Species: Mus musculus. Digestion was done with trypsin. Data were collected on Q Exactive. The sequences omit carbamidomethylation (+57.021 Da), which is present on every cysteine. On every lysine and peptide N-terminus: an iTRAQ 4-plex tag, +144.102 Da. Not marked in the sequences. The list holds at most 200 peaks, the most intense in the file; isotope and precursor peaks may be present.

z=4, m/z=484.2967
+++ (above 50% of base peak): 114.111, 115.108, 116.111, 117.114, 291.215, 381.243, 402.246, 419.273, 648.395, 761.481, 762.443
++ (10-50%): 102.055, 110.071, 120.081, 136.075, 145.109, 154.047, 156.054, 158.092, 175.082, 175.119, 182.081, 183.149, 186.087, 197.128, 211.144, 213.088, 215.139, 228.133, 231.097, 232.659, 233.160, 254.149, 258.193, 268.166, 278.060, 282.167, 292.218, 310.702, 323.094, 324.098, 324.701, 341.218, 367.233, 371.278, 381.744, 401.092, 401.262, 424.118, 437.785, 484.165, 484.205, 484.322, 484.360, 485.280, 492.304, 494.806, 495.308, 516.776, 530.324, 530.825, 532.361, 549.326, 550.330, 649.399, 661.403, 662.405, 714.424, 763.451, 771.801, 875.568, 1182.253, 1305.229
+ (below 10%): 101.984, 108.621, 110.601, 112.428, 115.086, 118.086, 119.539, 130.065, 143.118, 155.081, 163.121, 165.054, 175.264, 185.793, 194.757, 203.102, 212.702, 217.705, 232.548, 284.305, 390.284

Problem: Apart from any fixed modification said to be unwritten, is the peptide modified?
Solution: No, nothing to report.

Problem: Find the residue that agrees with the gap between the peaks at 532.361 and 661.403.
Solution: The residue matching the gap of 129.042 is glutamate (E), residue mass 129.043.

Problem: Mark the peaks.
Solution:
291.215 y1 +K
419.273 y2 +Q
532.361 y3 +L
661.403 y4 +E
762.443 y5 +T
282.167 b1 +H
492.304 b3 +PI
549.326 b4 +G
648.395 b5 +V
324.701 b5 2+
761.481 b6 +L
381.243 b6 2+
437.785 b7 2+ +L
494.806 b8 2+ +N
530.324 b9 2+ +A
401.262 y2-H2O
402.246 y2-NH3
158.092 int. NA-CO
183.149 int. PI-CO
186.087 int. NA
197.128 int. IT-H2O
203.102 int. TE-CO
211.144 int. PI
213.088 int. TE-H2O
215.139 int. IT
228.133 int. LN
231.097 int. TE
268.166 int. PIG
341.218 int. LLN
367.233 int. PIGV
102.055 imm(E)
110.071 imm(H)
145.109 cleaved tag
114.111 reporter ion
115.108 reporter ion
116.111 reporter ion
117.114 reporter ion
292.218 y1 M+1
381.744 b6 2+ M+1
495.308 b8 2+ M+1
530.825 b9 2+ M+1
550.330 b4 M+1
649.399 b5 M+1
662.405 y4 M+1
763.451 y5 M+1

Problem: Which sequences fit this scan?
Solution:
  HPIGVLLNAITELQK - high